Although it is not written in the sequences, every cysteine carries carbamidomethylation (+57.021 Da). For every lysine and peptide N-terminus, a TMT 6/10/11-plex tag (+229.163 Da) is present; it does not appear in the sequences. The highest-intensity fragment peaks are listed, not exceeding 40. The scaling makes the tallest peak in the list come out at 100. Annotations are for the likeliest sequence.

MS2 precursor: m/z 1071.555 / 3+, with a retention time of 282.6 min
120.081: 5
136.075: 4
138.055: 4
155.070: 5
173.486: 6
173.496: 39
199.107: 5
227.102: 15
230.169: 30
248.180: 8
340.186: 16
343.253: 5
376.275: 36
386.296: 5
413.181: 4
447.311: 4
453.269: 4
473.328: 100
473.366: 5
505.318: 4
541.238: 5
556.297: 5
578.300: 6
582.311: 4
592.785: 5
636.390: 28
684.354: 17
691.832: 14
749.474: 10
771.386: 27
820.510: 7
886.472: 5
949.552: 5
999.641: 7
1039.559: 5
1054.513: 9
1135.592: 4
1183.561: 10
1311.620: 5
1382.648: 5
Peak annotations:
| m/z | ion |
|---|---|
| 376.275 | y(1) |
| 473.328 | y(2) |
| 636.390 | y(3) |
| 749.474 | y(4) |
| 820.510 | y(5) |
| 949.552 | y(6) |
| 556.297 | b(2) |
| 684.354 | b(3) |
| 771.386 | b(4) |
| 1054.513 | b(6) |
| 1183.561 | b(7) |
| 1311.620 | b(8) |
| 1382.648 | b(9) |
| 199.107 | int PE-CO |
| 227.102 | int PE |
| 340.186 | int PEL |
| 413.181 | int PWE |
| 453.269 | int PELL |
| 541.238 | int PWEQ |
| 582.311 | int PELLE |
| 136.075 | Imm-Y |
| 230.169 | whole tag |
Call: YYQSPWEQAISNDPELLEALYPK (confidence 0.99)
Mods: only the fixed ones; Chemical formula: C144[13C]8H224N30[15N]2O44; Bond coverage: 13 of 22

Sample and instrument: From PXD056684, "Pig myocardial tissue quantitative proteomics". Sampled organism(s): Sus scrofa domesticus. Conditions of this sample: strain: Large White; material: myocardial tissue. Proteins were proteolysed with trypsin. Mass spectrometer Orbitrap Fusion, fragmentation HCD.